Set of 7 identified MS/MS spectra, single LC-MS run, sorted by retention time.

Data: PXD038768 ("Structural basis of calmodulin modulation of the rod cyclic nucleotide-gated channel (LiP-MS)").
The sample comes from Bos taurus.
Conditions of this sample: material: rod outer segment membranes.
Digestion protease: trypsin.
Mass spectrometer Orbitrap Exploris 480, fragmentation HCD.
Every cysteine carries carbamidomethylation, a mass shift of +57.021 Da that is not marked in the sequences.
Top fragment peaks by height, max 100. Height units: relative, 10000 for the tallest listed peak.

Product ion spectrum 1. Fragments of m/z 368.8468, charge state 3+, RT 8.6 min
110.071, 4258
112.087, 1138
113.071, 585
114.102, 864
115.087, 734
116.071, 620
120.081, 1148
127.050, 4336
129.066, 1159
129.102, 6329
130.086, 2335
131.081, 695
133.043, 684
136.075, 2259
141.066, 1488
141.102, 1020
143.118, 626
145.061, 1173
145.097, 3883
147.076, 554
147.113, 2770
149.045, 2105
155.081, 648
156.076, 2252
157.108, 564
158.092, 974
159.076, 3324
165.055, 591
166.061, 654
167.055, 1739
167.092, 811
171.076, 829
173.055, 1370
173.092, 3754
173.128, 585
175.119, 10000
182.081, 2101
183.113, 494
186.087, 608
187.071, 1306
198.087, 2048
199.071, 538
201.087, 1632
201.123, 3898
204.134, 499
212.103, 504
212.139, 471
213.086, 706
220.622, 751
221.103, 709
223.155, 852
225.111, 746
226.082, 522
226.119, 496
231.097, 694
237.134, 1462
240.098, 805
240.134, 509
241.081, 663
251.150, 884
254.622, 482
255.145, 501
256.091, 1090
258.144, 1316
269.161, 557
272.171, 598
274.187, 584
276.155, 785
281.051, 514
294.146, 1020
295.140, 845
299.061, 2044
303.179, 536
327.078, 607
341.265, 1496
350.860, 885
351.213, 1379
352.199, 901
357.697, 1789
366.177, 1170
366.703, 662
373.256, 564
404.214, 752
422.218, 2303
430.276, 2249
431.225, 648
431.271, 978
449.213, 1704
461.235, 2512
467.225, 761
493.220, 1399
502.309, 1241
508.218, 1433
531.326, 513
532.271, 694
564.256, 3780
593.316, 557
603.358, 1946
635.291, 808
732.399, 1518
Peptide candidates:
#1 GDAEETAQRK (0.90)
Theoretical neutral mass: 1103.5207 Da
Explained peaks: {"147.11": "y1", "431.27": "y3", "502.31": "y4", "603.36": "y5", "732.40": "y6", "366.70": "y6 2+", "431.23": "y7 2+", "173.06": "b2", "129.10": "y1-H2O", "130.09": "y1-NH3", "357.70": "y6-H2O 2+", "422.22": "y7-H2O 2+", "226.08": "b3-H2O", "145.06": "a2", "112.09": "immonium R-NH3"}

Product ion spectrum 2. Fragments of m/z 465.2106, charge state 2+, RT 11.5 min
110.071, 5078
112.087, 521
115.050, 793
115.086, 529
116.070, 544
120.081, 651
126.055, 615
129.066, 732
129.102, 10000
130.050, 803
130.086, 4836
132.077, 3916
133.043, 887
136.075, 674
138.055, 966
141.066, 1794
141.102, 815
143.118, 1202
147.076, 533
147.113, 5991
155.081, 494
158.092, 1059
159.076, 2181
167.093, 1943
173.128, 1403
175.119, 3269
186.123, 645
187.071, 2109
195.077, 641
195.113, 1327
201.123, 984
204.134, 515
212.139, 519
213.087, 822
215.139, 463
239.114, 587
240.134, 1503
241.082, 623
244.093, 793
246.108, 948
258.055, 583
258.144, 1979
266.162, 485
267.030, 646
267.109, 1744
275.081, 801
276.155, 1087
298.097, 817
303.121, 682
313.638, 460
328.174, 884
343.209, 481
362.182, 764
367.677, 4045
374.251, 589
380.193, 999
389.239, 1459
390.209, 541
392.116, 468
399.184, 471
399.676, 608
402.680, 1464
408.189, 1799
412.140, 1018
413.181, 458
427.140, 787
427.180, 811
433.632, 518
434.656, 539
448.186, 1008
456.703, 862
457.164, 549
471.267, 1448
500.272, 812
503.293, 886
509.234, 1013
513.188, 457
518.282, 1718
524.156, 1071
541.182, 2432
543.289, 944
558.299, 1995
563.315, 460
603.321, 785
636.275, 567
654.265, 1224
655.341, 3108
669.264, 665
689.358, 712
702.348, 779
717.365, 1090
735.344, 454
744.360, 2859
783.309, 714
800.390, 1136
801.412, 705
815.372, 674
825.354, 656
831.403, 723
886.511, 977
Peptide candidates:
#1 NCHELEK (0.99)
Theoretical neutral mass: 928.4073 Da
Explained peaks: {"147.11": "y1", "276.16": "y2", "389.24": "y3", "518.28": "y4", "655.34": "y5", "328.17": "y5 2+", "815.37": "y6", "408.19": "y6 2+", "275.08": "b2", "412.14": "b3", "541.18": "b4", "654.27": "b5", "783.31": "b6", "129.10": "y1-H2O", "130.09": "y1-NH3", "258.14": "y2-H2O", "500.27": "y4-H2O", "399.18": "y6-H2O 2+", "399.68": "y6-NH3 2+", "258.06": "b2-NH3", "524.16": "b4-NH3", "513.19": "a4", "456.70": "precursor-NH3 2+", "362.18": "int. HEL-H2O", "380.19": "int. HEL", "427.14": "int. CHE", "509.23": "int. HELE", "110.07": "immonium H", "133.04": "immonium C(cam)"}

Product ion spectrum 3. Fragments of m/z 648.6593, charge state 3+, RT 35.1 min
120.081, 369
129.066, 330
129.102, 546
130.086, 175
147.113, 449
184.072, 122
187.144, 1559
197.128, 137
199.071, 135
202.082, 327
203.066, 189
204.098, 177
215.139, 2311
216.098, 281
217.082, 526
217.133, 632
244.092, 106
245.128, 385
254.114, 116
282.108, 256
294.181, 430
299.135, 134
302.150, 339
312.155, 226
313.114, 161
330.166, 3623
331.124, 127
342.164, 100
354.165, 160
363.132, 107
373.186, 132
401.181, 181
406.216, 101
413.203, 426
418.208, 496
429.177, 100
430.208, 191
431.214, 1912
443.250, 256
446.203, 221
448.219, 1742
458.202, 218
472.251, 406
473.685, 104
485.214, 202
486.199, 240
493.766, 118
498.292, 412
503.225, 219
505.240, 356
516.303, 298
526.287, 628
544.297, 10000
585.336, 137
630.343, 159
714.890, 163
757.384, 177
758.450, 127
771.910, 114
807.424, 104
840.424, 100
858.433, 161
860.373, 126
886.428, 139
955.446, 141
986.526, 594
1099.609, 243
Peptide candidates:
#1 GASDANTDLIGGNPKEEKK (0.90)
Theoretical neutral mass: 1942.9596 Da
Explained peaks: {"147.11": "y1", "986.53": "y9", "493.77": "y9 2+", "1099.61": "y10", "714.89": "y13 2+", "771.91": "y14 2+", "807.42": "y15 2+", "129.07": "b2", "216.10": "b3", "331.12": "b4", "129.10": "y1-H2O", "130.09": "y1-NH3", "313.11": "b4-H2O"}

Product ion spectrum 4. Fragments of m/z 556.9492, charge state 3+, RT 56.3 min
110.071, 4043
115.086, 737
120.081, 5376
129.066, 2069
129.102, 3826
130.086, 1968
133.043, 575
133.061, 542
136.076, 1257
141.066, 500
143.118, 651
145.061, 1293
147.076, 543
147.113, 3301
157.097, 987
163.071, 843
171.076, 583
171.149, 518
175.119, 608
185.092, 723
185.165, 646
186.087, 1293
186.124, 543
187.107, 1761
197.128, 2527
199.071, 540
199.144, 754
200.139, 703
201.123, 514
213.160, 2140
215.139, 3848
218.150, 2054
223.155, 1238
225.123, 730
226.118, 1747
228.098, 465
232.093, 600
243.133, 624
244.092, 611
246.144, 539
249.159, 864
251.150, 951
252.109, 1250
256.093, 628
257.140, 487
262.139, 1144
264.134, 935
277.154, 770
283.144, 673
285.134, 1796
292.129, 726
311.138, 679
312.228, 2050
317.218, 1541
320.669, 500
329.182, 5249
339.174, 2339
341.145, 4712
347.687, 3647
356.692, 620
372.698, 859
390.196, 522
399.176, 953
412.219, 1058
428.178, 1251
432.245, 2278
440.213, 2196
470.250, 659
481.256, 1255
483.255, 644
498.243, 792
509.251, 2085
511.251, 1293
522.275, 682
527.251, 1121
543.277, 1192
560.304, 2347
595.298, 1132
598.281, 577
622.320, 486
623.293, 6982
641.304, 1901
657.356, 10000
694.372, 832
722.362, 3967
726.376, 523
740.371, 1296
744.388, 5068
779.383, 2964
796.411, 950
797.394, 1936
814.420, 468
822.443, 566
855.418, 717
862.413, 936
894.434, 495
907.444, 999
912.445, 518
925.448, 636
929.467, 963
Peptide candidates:
#1 ELFHNVGQSPQDVAK (0.99)
Theoretical neutral mass: 1667.8267 Da
Explained peaks: {"147.11": "y1", "218.15": "y2", "317.22": "y3", "432.25": "y4", "560.30": "y5", "657.36": "y6", "329.18": "y6 2+", "744.39": "y7", "372.70": "y7 2+", "929.47": "y9", "243.13": "b2", "264.13": "b4 2+", "641.30": "b5", "740.37": "b6", "797.39": "b7", "925.45": "b8", "129.10": "y1-H2O", "130.09": "y1-NH3", "200.14": "y2-H2O", "201.12": "y2-NH3", "543.28": "y5-NH3", "320.67": "y6-NH3 2+", "726.38": "y7-H2O", "855.42": "y8-NH3", "912.45": "y9-NH3", "225.12": "b2-H2O", "509.25": "b4-H2O", "623.29": "b5-H2O", "722.36": "b6-H2O", "779.38": "b7-H2O", "907.44": "b8-H2O", "215.14": "a2", "157.10": "int. VG", "185.09": "int. SP", "186.09": "int. GQ", "226.12": "int. PQ", "244.09": "int. QD", "252.11": "int. HN", "257.14": "int. FH-CO", "285.13": "int. FH", "341.15": "int. PQD", "399.18": "int. FHN", "428.18": "int. SPQD", "440.21": "int. PQDV", "498.24": "int. FHNV", "511.25": "int. PQDVA", "110.07": "immonium H", "120.08": "immonium F"}

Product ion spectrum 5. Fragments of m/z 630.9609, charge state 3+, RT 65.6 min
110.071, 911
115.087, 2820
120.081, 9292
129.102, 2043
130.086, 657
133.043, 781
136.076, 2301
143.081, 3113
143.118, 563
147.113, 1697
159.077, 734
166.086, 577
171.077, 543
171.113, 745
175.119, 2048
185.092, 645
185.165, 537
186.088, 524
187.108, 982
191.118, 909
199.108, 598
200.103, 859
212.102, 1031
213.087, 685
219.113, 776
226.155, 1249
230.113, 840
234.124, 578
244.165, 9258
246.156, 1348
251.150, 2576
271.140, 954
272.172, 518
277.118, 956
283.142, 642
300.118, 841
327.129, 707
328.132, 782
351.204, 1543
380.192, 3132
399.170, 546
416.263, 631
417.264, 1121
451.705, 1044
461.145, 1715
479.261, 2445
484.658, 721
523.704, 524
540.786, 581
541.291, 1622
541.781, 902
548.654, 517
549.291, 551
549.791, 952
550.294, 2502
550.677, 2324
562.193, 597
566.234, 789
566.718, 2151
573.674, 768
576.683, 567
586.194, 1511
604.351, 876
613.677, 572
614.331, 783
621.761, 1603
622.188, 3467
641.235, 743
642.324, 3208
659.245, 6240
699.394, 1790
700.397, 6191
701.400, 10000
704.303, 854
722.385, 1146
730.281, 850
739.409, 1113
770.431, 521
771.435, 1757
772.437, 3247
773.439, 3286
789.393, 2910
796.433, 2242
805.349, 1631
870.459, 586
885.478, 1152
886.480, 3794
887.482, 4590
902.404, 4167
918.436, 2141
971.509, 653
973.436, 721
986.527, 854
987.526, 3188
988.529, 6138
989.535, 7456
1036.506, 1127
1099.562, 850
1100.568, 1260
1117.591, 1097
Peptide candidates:
#1 LHEVYFEAPTCQGDPK (0.99)
Theoretical neutral mass: 1889.8618 Da
Explained peaks: {"147.11": "y1", "244.17": "y2", "704.30": "y6", "805.35": "y7", "902.40": "y8", "451.71": "y8 2+", "973.44": "y9", "251.15": "b2", "380.19": "b3", "479.26": "b4", "642.32": "b5", "789.39": "b6", "918.44": "b7", "129.10": "y1-H2O", "130.09": "y1-NH3", "226.16": "y2-H2O", "614.33": "a5", "461.15": "int. CQGD", "659.25": "int. PTCQGD", "110.07": "immonium H", "120.08": "immonium F", "133.04": "immonium C(cam)", "136.08": "immonium Y"}

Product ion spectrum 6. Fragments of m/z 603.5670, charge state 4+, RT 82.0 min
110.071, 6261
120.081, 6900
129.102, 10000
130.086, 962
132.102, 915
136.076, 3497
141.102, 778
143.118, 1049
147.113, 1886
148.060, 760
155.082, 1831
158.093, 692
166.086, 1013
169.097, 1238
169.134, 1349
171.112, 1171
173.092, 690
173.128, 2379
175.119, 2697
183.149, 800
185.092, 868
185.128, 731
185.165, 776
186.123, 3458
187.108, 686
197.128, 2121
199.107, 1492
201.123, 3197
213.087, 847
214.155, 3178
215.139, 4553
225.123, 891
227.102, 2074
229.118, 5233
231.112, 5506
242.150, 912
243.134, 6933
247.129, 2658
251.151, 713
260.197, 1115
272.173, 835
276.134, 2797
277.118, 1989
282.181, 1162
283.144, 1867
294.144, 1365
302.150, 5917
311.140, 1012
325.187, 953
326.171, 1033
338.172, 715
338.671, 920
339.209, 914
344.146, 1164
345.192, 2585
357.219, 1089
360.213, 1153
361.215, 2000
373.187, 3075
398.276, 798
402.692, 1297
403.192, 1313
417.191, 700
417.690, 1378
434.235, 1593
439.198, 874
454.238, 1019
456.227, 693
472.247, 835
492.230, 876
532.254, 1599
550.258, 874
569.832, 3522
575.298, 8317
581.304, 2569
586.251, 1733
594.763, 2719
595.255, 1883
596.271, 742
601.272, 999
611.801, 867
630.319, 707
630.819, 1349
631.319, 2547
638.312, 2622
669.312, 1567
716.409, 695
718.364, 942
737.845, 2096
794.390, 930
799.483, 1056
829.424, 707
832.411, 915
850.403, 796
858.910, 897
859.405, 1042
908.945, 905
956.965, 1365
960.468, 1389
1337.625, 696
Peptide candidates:
#1 IGKVTPVELHDYVQNHFTSAR (0.99)
Theoretical neutral mass: 2410.2393 Da
Explained peaks: {"175.12": "y1", "434.24": "y4", "581.30": "y5", "718.36": "y6", "832.41": "y7", "960.47": "y8", "611.80": "y10 2+", "1337.63": "y11", "669.31": "y11 2+", "737.85": "y12 2+", "492.23": "y12 3+", "794.39": "y13 2+", "858.91": "y14 2+", "956.97": "y16 2+", "638.31": "y16 3+", "575.30": "y20 4+", "171.11": "b2", "398.28": "b4", "158.09": "y1-NH3", "850.40": "y14-NH3 2+", "282.18": "b3-NH3", "141.10": "b3-H2O 2+", "143.12": "a2", "326.17": "int. PVE", "110.07": "immonium H", "120.08": "immonium F", "136.08": "immonium Y", "859.41": "y14 2+ M+1"}

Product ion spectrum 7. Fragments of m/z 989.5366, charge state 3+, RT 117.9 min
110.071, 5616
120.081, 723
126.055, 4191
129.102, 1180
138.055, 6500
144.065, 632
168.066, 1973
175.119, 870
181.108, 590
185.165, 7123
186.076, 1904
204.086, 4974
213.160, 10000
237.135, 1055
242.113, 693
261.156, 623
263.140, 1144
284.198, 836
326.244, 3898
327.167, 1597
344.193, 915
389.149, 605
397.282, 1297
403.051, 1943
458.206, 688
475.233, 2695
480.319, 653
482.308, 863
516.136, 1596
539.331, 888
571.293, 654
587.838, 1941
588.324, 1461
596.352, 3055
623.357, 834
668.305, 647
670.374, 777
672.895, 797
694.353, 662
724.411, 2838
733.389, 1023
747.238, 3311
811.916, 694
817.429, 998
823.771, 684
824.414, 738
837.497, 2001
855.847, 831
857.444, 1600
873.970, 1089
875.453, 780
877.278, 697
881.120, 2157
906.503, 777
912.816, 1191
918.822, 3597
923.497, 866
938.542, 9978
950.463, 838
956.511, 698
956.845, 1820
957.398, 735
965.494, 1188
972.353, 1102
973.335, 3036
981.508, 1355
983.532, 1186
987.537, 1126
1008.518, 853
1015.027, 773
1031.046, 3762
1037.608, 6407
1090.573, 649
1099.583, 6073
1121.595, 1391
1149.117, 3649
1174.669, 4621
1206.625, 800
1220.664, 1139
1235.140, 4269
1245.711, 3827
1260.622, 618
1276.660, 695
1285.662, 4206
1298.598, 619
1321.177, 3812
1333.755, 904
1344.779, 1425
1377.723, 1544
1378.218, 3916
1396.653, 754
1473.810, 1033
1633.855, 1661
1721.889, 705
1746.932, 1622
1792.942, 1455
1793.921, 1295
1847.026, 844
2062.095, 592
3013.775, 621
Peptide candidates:
#1 VLLATGDVHSQVICEVAHVTLQGGPPLR (0.99)
Theoretical neutral mass: 2965.5808 Da
Explained peaks: {"175.12": "y1", "482.31": "y4", "539.33": "y5", "596.35": "y6", "724.41": "y7", "837.50": "y8", "938.54": "y9", "1037.61": "y10", "1174.67": "y11", "587.84": "y11 2+", "1245.71": "y12", "623.36": "y12 2+", "1344.78": "y13", "672.90": "y13 2+", "1473.81": "y14", "1633.86": "y15", "817.43": "y15 2+", "1746.93": "y16", "873.97": "y16 2+", "923.50": "y17 2+", "987.54": "y18 2+", "1031.05": "y19 2+", "1099.58": "y20 2+", "1149.12": "y21 2+", "1206.63": "y22 2+", "1235.14": "y23 2+", "1285.66": "y24 2+", "1321.18": "y25 2+", "881.12": "y25 3+", "1377.72": "y26 2+", "918.82": "y26 3+", "956.51": "y27 3+", "213.16": "b2", "326.24": "b3", "397.28": "b4", "670.37": "b7", "906.50": "b9", "1121.60": "b11", "1220.66": "b12", "1333.76": "b13", "811.92": "b15 2+", "1721.89": "b16", "1792.94": "b17", "965.49": "b18 2+", "1015.03": "b19 2+", "1090.57": "y20-H2O 2+", "1276.66": "y24-H2O 2+", "480.32": "b5-H2O", "185.17": "a2", "983.53": "precursor-H2O 3+", "237.14": "int. VH", "389.15": "int. CEV", "110.07": "immonium H", "956.85": "y27 3+ M+1", "1378.22": "y26 2+ M+1"}